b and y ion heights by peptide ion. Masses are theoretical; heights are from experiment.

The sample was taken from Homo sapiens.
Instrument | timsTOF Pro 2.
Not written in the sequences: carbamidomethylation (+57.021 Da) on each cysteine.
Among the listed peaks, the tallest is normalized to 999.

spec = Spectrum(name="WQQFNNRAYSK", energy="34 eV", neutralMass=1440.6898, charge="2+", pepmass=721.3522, data=[
    (234.145,62,"y2"),
    (315.145,486,"b2"),
    (397.208,694,"y3"),
    (624.346,430,"y5"),
    (704.315,999,"b5"),
    (738.389,465,"y6"),
    (852.432,673,"y7"),
    (999.501,319,"y8"),
    (1045.496,486,"b8"),
    (1127.559,576,"y9"),
    (1208.560,520,"b9"),
    (1295.592,312,"b10")
])

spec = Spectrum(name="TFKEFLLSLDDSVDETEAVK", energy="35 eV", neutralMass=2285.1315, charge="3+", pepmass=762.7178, data=[
    (249.123,396,"b2"),
    (317.218,698,"y3"),
    (377.218,571,"b3"),
    (383.710,951,"b6^2"),
    (396.193,785,"y7^2"),
    (440.252,745,"b7^2"),
    (446.261,404,"y4"),
    (506.261,824,"b4"),
    (547.309,595,"y5"),
    (653.329,547,"b5"),
    (655.337,738,"b11^2"),
    (676.351,753,"y6"),
    (698.853,943,"b12^2"),
    (748.388,999,"b13^2"),
    (766.413,547,"b6"),
    (791.378,571,"y7"),
    (879.497,674,"b7"),
    (890.447,848,"y8"),
    (955.467,706,"y17^2"),
    (966.529,476,"b8"),
    (977.479,428,"y9"),
    (1019.515,587,"y18^2"),
    (1020.986,674,"b18^2"),
    (1092.505,738,"y10"),
    (1207.532,357,"y11")
])

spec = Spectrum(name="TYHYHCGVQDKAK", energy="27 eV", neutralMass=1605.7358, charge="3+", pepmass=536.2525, data=[
    (265.118,490,"b2"),
    (283.124,392,"b4^2"),
    (346.245,388,"y3"),
    (402.177,192,"b3"),
    (431.669,298,"b6^2"),
    (453.229,141,"y8^2"),
    (460.179,533,"b7^2"),
    (461.272,360,"y4"),
    (509.714,294,"b8^2"),
    (521.759,596,"y9^2"),
    (589.330,317,"y5"),
    (603.290,403,"y10^2"),
    (631.256,650,"b10^2"),
    (671.820,999,"y11^2"),
    (688.399,262,"y6"),
    (695.304,501,"b11^2"),
    (702.299,392,"b5"),
    (730.822,513,"b12^2"),
    (745.420,172,"y7"),
    (753.351,537,"y12^2"),
    (862.330,212,"b6"),
    (905.451,204,"y8"),
    (919.352,184,"b7"),
    (1018.420,353,"b8"),
    (1042.510,274,"y9")
])

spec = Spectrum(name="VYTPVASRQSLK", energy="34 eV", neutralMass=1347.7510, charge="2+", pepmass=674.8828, data=[
    (263.139,846,"b2"),
    (364.187,666,"b3"),
    (718.421,839,"y6"),
    (789.458,715,"y7"),
    (874.478,597,"b8"),
    (888.526,590,"y8"),
    (985.579,999,"y9"),
    (1086.627,513,"y10"),
    (1202.653,437,"b11")
])

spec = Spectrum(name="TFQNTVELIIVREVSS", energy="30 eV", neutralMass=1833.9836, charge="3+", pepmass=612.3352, data=[
    (676.362,886,"y6"),
    (691.341,616,"b6"),
    (789.446,999,"y7"),
    (820.384,308,"b7"),
    (902.531,672,"y8"),
    (933.468,57,"b8")
])

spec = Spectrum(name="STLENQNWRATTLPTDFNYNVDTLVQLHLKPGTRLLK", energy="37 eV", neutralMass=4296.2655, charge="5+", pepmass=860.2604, data=[
    (260.197,614,"y2"),
    (431.214,602,"b4"),
    (513.345,484,"y9^2"),
    (545.257,298,"b5"),
    (600.791,565,"b10^2"),
    (638.417,813,"y11^2"),
    (651.315,677,"b11^2"),
    (673.315,434,"b6"),
    (687.451,211,"y6"),
    (701.839,850,"b12^2"),
    (702.446,844,"y12^2"),
    (751.980,589,"y13^2"),
    (758.381,999,"b13^2"),
    (784.504,428,"y7"),
    (806.908,56,"b14^2"),
    (808.522,800,"y14^2"),
    (857.431,980,"b15^2"),
    (859.046,677,"y15^2"),
    (914.945,589,"b16^2"),
    (916.559,701,"y16^2"),
    (966.094,899,"y17^2"),
    (973.437,403,"b8"),
    (988.479,732,"b17^2"),
    (1023.115,924,"y18^2"),
    (1045.500,478,"b18^2"),
    (1104.647,763,"y19^2"),
    (1129.538,186,"b9"),
    (1161.668,379,"y20^2"),
    (1184.054,304,"b20^2"),
    (1200.576,366,"b10"),
    (1301.623,230,"b11"),
    (1391.766,385,"y24^2"),
    (1515.755,323,"b13")
])

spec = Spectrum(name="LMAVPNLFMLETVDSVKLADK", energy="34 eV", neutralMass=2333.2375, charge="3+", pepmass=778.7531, data=[
    (245.132,834,"b2"),
    (316.169,999,"b3"),
    (415.237,572,"b4"),
    (512.290,372,"b5"),
    (739.417,523,"b7"),
    (760.456,441,"y7"),
    (798.421,641,"y14^2"),
    (875.483,413,"y8"),
    (960.511,717,"y17^2"),
    (974.552,207,"y9"),
    (1010.045,964,"y18^2"),
    (1045.564,737,"y19^2"),
    (1111.084,413,"y20^2"),
    (1204.642,310,"y11")
])

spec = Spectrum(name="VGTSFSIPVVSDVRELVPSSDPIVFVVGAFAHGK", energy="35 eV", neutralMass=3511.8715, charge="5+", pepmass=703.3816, data=[
    (341.193,670,"y3"),
    (412.230,670,"y4"),
    (492.245,301,"b5"),
    (559.299,229,"y5"),
    (579.277,407,"b6"),
    (630.336,725,"y6"),
    (671.388,564,"y13^2"),
    (687.357,999,"y7"),
    (692.361,569,"b7"),
    (786.426,731,"y8"),
    (787.415,430,"b15^2"),
    (864.459,614,"y17^2"),
    (885.494,380,"y9"),
    (888.483,636,"b9"),
    (893.491,486,"b17^2"),
    (1032.562,413,"y10"),
    (1131.631,151,"y11")
])